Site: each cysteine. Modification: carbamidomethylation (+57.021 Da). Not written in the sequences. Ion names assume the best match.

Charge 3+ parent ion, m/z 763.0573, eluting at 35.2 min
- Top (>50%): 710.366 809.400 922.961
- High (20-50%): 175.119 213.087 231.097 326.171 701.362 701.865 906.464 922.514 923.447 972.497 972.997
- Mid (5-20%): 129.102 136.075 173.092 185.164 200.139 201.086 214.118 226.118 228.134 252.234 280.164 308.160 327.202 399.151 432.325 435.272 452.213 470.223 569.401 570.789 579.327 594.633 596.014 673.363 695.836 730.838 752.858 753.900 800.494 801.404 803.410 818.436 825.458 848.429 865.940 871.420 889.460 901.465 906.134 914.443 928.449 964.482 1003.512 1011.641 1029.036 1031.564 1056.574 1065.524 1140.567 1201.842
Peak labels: 175.119 y1, 818.436 y6, 889.460 y7, 1003.512 y8, 1140.567 y9, 570.789 y9++, 695.836 y11++, 752.858 y12++, 809.400 y13++, 865.940 y14++, 922.961 y15++, 972.497 y16++, 1029.036 y17++, 231.097 b2, 200.139 y3-NH3++, 801.404 y6-NH3, 914.443 y15-NH3++, 213.087 b2-H2O, 326.171 b3-H2O, 327.202 int IVN, 136.075 Y immonium, 972.997 y16++ M+1
Match: ETIVNIINSYHNACQNLKR (99%)
Modifications: only the fixed ones | Chemical formula: C97H159N31O31S | Mass error: -1.7 ppm | Backbone bonds with an ion: 12 of 18 | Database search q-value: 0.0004 | Measured neutral mass: 2286.150 Da

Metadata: The digesting enzyme was trypsin. Source instrument: Orbitrap Fusion.